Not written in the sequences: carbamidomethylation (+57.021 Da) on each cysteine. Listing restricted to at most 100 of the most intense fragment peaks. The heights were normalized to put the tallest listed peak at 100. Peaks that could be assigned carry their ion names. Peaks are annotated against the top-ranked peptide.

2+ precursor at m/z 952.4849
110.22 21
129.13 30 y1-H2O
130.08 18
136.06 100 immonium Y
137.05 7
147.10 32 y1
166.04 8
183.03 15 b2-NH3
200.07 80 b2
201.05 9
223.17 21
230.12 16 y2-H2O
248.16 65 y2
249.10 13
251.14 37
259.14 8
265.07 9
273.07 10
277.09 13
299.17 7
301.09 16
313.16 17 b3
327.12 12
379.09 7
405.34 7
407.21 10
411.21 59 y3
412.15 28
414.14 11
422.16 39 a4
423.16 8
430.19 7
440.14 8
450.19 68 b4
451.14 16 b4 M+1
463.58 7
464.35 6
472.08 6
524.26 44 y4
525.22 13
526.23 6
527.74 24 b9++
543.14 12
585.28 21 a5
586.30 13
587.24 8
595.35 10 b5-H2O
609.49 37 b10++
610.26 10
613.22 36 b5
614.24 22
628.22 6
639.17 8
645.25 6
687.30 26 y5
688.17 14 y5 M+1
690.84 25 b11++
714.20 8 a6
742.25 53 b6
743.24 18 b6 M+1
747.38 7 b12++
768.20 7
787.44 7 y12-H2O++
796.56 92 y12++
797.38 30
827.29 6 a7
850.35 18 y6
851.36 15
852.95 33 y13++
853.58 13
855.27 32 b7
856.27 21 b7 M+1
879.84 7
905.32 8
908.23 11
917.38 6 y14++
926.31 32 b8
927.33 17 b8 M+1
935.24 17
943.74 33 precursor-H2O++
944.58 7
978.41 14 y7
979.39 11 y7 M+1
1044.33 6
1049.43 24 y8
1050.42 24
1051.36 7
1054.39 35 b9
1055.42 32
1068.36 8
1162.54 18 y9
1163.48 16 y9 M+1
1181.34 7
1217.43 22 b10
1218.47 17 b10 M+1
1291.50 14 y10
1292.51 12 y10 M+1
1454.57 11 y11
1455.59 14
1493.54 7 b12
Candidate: AQLHYELAQYYLYTK - 0.99
Monoisotopic mass: 1902.9516 Da | Precursor error: +1.9 ppm | Bond coverage: 14 of 14 | Protein's organism: Drosophila melanogaster | Precursor neutral mass: 1902.955 Da | Order not fixed by the main ion series: none

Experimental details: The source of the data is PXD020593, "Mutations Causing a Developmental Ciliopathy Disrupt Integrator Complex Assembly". Species listed for the study: Drosophila melanogaster and Homo sapiens. Proteins were subjected to digestion with trypsin. The data come from Orbitrap Fusion. Fragment masses are of low resolution, good to about 0.5 m/z.